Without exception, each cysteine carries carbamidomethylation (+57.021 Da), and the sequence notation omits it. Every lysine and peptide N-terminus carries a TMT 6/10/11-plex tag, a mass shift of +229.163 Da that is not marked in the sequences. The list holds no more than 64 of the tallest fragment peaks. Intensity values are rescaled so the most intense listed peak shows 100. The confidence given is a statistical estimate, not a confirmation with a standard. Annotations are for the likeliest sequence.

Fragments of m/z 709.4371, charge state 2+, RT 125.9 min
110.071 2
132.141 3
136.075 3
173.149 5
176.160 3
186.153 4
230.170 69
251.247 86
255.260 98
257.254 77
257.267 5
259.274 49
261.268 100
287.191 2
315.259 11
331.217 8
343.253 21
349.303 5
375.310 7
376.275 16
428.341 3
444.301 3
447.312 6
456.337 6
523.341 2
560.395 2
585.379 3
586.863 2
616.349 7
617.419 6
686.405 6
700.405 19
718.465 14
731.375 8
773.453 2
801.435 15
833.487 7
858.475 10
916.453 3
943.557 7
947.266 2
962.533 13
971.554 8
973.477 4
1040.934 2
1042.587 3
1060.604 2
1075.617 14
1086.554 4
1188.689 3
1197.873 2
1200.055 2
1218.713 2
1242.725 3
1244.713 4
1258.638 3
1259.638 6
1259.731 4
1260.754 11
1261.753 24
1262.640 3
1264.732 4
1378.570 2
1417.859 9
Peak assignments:
376.275,y1
447.312,y2
560.395,y3
617.419,y4
718.465,y5
833.487,y6
962.533,y7
1075.617,y8
343.253,b1
456.337,b2
585.379,b3
700.405,b4
858.475,b6
971.554,b7
1042.587,b8
315.259,a1
428.341,a2
943.557,a7
1417.859,precursor
230.170,cleaved tag
Likeliest peptide: LIEDTGLAK (confident, 99%)
PTMs: only the fixed ones; Chemical formula: C58[13C]8H114N12[15N]2O19; Precursor error: +0.2 ppm; Bond coverage: 8 of 8; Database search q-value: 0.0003; From protein: Transforming growth factor-beta-induced protein (MGAL_10B071309, A0A8B6C1U1); Protein positions: 493-501; Organism: Mytilus galloprovincialis; Measured neutral mass: 1416.860 Da; Order not shown by the fragments: none

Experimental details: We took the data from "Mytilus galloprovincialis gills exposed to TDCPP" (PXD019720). Origin (species): Mytilus galloprovincialis. The sample: run type: fraction series; material: gills; mixed conditions: control, solvent control (acetone) and TDCPP 10 µg/L at 7 and 28 days; extract: high pH reversed-phase peptide fraction; fraction: fraction 4. Enzymatic digestion was performed using trypsin. For these measurements the instrument was LTQ Orbitrap Elite.